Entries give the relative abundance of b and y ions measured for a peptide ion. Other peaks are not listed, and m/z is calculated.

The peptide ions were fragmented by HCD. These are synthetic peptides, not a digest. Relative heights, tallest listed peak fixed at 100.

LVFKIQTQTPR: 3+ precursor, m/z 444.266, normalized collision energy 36
175.1190 : 16 [y1]
213.1598 : 15 [b2]
272.1717 : 20 [y2]
373.2194 : 13 [y3]
486.2853 : 14 [y8²⁺]
488.3231 : 4 [b4]
501.2780 : 16 [y4]
559.8195 : 5 [y9²⁺]
602.3256 : 42 [y5]
730.3842 : 80 [y6]
843.4683 : 100 [y7]
971.5632 : 12 [y8]

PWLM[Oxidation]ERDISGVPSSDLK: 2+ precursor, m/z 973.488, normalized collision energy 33
147.1128 : 28 [y1]
260.1969 : 45 [y2]
284.1393 : 28 [b2]
375.2238 : 13 [y3]
397.2234 : 7 [b3]
462.2558 : 14 [y4]
549.2878 : 10 [y5]
601.2872 : 11 [b10²⁺]
637.3409 : 5 [y12²⁺]
646.3406 : 100 [y6]
889.4625 : 10 [y9]
944.4294 : 6 [b7]
1201.5670 : 11 [b10]
1273.6747 : 21 [y12]
1300.6354 : 48 [b11]
1484.7202 : 6 [b13]
1686.7792 : 10 [b15]

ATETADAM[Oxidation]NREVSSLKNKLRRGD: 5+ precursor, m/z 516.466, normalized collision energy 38
134.0448 : 73 [y1]
173.0921 : 100 [b2]
191.0663 : 9 [y2]
252.1379 : 5 [y4²⁺]
347.1674 : 8 [y3]
425.2494 : 6 [y11³⁺]
429.7488 : 12 [y7²⁺]
493.7963 : 29 [y8²⁺]
550.3384 : 13 [y9²⁺]
553.3201 : 23 [y14³⁺]
591.3344 : 53 [y15³⁺]
593.8544 : 31 [y10²⁺]
637.3704 : 80 [y11²⁺]
640.3462 : 31 [y16³⁺]
664.0252 : 92 [y17³⁺]
686.9046 : 18 [y12²⁺]
702.3675 : 79 [y18³⁺]
726.0466 : 39 [y19³⁺]
751.4259 : 13 [y13²⁺]
759.7291 : 13 [y20³⁺]